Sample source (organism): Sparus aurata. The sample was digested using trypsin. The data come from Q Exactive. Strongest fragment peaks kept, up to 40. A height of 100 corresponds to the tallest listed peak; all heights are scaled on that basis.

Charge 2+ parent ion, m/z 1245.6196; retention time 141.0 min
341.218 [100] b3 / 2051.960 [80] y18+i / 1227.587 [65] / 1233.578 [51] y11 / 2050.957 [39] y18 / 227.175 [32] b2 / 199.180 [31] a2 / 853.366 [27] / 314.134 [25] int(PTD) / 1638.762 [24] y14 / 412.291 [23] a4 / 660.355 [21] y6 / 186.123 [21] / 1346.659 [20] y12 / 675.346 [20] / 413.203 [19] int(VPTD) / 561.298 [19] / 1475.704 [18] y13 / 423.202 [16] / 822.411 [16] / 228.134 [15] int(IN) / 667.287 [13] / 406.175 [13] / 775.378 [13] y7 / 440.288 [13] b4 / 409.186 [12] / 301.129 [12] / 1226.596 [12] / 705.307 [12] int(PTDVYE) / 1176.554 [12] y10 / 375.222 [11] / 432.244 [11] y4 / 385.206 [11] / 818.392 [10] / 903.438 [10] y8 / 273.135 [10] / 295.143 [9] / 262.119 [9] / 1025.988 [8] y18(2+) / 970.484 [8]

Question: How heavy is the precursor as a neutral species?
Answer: Computed: 2489.225 Da. Method: (m/z − 1.00728) × 2.

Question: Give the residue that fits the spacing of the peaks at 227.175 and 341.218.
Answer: A gap of 114.043 fits asparagine (N), residue mass 114.043.

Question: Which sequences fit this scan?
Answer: IINVPTDVYELGC(+57.02)IQDVEDGLK
Confidence in the match: very high
Next best: none

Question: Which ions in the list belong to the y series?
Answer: y4, y6, y7, y8, y10, y11, y12, y13, y14 and y18.

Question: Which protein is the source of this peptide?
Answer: acetyl-CoA carboxylase (ACACA, A0A671UZ66), residues 279 to 300; it is shared, with other genes numbering 1.

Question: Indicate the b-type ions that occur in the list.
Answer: b2, b3 and b4.